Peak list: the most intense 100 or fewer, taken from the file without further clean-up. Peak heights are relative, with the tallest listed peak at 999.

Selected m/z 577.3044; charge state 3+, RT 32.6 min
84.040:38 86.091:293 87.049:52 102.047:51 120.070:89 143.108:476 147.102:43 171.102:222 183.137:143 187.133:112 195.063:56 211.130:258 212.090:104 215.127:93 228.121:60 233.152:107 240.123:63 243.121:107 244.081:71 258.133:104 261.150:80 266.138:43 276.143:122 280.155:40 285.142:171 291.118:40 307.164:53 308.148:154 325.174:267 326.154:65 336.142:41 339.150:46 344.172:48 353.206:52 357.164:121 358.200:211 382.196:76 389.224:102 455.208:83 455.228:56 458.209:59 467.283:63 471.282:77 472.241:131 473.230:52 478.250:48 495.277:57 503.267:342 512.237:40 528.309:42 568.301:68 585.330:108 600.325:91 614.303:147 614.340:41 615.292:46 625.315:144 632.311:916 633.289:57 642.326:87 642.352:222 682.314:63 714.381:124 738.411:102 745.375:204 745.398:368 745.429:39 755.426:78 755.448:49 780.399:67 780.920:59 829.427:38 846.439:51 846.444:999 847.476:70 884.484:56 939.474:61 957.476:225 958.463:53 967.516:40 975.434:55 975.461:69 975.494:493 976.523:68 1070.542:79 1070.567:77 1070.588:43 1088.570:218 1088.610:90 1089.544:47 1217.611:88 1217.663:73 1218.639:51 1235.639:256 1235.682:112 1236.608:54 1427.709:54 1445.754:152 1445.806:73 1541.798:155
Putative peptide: GINPLFLETLENLEK
Confidence in the match: 90%
Other candidates: none
Theoretical neutral mass: 1728.9298 Da
Error: -22.2 ppm
Matched intensity: 41%
Cleavages seen: 8 of 14
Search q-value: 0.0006
Protein: Phosphogluconate dehydratase (edd, P56111)
Protein positions: 563-577
Organism: Helicobacter pylori
Neutral mass: 1728.891 Da
Stretches of unproven order: G1-I2, P4-L5, E11-K15
Fragment annotation:
- y5-NH3^2, 308.148
- y5-H2O, 614.303
- y5-NH3, 615.292
- y5, 632.311
- b6, 642.352
- y12-H2O^2, 714.381
- b7-NH3, 738.411
- y6, 745.398
- b7, 755.448
- y13^2, 780.399
- y7-NH3, 829.427
- y7, 846.444
- b8, 884.484
- y8-H2O, 957.476
- y8-NH3, 958.463
- b9-H2O, 967.516
- y8, 975.494
- y9-H2O, 1070.567
- y9, 1088.570
- y10-H2O, 1217.663
- y10-NH3, 1218.639
- y10, 1235.639
- y12, 1445.806
- y13-H2O, 1541.798

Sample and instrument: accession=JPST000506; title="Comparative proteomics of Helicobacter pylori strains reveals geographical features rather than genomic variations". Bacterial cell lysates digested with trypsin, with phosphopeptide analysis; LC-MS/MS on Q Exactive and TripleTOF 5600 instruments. The sample: organism: Helicobacter pylori. The protease used was trypsin.